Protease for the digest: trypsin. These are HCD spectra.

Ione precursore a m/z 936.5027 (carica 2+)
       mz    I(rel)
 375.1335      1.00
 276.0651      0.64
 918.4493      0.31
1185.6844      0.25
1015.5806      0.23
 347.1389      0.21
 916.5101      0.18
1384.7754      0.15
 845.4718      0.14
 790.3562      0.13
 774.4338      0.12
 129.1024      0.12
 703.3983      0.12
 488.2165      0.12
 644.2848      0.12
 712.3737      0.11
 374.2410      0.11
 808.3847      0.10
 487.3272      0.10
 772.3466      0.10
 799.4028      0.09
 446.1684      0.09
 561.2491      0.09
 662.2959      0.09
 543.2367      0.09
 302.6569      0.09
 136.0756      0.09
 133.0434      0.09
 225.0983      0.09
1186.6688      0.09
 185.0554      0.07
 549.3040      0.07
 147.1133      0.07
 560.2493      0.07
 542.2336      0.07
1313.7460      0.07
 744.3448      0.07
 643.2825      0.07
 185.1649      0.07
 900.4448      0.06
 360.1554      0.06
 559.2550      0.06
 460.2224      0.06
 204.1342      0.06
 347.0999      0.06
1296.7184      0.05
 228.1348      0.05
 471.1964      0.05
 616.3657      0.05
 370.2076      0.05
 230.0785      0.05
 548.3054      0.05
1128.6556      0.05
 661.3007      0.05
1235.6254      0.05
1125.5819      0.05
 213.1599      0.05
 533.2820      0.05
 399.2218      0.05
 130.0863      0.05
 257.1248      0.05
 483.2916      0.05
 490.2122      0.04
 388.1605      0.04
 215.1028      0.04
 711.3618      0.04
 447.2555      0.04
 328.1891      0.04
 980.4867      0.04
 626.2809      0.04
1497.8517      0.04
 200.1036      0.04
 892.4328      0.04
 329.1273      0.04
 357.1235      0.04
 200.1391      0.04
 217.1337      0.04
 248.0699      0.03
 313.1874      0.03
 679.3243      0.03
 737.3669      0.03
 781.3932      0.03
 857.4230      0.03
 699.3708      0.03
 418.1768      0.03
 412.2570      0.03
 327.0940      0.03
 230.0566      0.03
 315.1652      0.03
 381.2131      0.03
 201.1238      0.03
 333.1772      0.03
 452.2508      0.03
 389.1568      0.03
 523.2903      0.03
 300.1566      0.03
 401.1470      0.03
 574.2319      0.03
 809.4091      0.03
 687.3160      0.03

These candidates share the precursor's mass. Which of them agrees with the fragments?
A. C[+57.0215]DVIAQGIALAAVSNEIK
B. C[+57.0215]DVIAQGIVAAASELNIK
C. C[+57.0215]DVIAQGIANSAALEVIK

C[+57.0215]DVIAQGIVAAASELNIK, candidate B. b and y ions with a match: 14 for A, 21 for B and 14 for C.

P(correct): 99%
Ions assigned: 129.1024 = y1-H2O | 130.0863 = y1-NH3 | 133.0434 = a1 | 147.1133 = y1 | 185.1649 = int VI-CO | 200.1036 = int AQ | 200.1391 = int LN-CO | 213.1599 = int VI | 215.1028 = int DV | 228.1348 = int LN | 248.0699 = a2 | 257.1248 = int AQG | 276.0651 = b2 | 313.1874 = int IAQ | 328.1891 = int DVI | 347.1389 = a3 | 357.1235 = b3-H2O | 370.2076 = int IAQG | 374.2410 = y3 | 375.1335 = b3 | 399.2218 = int DVIA | 412.2570 = int VIAQ | 460.2224 = a4 | 487.3272 = y4 | 488.2165 = b4 | 559.2550 = b5 | 616.3657 = y5 | 687.3160 = b6 | 703.3983 = y6 | 744.3448 = b7 | 774.4338 = y7 | 845.4718 = y8 | 857.4230 = b8 | 916.5101 = y9 | 1015.5806 = y10 | 1128.6556 = y11 | 1185.6844 = y12 | 1296.7184 = y13-NH3 | 1313.7460 = y13 | 1384.7754 = y14 | 1497.8517 = y15